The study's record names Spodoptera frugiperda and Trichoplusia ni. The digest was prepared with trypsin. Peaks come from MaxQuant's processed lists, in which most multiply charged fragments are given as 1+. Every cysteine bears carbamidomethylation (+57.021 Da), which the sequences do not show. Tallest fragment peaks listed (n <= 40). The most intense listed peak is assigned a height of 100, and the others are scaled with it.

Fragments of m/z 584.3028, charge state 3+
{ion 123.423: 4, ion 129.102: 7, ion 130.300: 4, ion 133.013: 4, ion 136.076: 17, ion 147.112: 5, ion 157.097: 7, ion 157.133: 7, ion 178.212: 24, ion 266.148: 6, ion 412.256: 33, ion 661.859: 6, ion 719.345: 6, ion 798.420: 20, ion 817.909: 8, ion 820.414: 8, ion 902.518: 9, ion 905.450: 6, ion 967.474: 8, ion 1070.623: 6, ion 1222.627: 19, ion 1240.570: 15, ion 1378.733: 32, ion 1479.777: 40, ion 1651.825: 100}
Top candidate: VGDTGVEELRPGEPPAK (prob. 0.90)
Mods: none
Monoisotopic mass: 1749.8897 Da
Matched peaks: 129.102: a2 | 147.112: y1 | 157.097: b2 | 266.148: internal PPA | 412.256: y4 | 817.909: y16-NH3^2 | 1378.733: y13 | 1479.777: y14 | 1651.825: y16